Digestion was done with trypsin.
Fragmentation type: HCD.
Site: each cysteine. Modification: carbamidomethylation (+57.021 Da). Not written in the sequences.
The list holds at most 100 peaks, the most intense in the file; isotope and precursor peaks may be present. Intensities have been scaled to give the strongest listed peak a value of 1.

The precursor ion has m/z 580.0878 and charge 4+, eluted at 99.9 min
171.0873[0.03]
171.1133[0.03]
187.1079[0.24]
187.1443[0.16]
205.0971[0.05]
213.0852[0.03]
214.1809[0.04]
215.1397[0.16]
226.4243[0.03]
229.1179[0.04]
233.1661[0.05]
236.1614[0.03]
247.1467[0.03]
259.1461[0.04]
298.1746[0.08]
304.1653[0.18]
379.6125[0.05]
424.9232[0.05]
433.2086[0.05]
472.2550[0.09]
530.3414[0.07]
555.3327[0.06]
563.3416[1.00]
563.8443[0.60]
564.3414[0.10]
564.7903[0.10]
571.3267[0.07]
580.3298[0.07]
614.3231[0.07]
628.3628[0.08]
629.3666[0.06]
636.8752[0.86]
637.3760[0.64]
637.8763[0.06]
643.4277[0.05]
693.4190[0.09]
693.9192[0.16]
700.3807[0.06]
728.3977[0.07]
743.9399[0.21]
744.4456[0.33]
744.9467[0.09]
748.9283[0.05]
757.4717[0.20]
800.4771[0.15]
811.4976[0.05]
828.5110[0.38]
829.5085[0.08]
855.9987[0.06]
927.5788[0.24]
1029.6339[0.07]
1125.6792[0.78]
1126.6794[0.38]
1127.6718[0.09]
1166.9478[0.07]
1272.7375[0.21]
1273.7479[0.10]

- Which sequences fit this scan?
  SVVGFVELTIFPTVANLNRIK
Confidence in the match: 99%

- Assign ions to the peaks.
  563.3416 y10 2+, 636.8752 y11 2+, 1125.6792 y10, 637.3760 y11 2+ M+1, 563.8443 y10 2+ M+1, 1126.6794 y10 M+1, 828.5110 y7, 744.4456 y13 2+ M+1, 187.1079 b2, 927.5788 y8, 1272.7375 y11, 743.9399 y13 2+, 757.4717 y6, 304.1653 int. VGF, 215.1397 int. LT, 187.1443 int. LT-CO, 800.4771 y14 2+, 564.3414 y10 2+ M+2, 1273.7479 y11 M+1, 744.9467 y13 2+ M+2, 693.4190 y12 2+, 472.2550 b5-H2O, 829.5085 y7 M+1, 628.3628 y11-NH3 2+, 298.1746 int. PTV, 571.3267 b6-H2O, 530.3414 y4, 855.9987 y15-H2O 2+, 637.8763 y11 2+ M+2, 643.4277 y5, 424.9232 y11 3+, 205.0971 int. GF, 433.2086 int. GFVE, 229.1179 int. VE, 171.1133 int. VA, 247.1467 int. FV

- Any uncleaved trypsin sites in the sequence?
  Missed after R19; count 1.

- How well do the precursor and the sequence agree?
  Since the calculated m/z is 580.0874, the error works out to +0.7 ppm.